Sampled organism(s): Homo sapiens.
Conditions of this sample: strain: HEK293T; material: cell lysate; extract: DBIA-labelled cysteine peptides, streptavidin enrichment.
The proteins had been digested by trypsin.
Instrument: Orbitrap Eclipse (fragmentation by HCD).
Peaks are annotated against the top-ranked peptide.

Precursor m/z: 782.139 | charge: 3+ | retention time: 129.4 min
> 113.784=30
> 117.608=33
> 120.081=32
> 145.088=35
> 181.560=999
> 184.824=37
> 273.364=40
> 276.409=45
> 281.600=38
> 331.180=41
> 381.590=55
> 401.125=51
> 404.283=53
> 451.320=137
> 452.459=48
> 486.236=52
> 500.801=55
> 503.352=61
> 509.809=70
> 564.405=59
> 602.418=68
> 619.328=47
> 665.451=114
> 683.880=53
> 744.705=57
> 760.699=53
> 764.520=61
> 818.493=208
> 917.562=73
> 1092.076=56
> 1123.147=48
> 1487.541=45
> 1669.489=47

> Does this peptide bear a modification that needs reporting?
Yes - a TMTpro tag on the N-terminus and a TMTpro tag on K16.

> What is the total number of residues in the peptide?
16 residues long.

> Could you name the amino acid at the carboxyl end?
Lysine, symbol K.

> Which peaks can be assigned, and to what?
451.32 y1; 564.41 y2; 665.45 y3; 764.52 y4; 404.28 b1; 503.35 b2; 602.42 b3; 818.49 b5; 917.56 b6; 120.08 Imm-F

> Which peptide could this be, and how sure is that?
(+304.21)-VVVTDVTSNFLTVTIK(+304.21) - 99%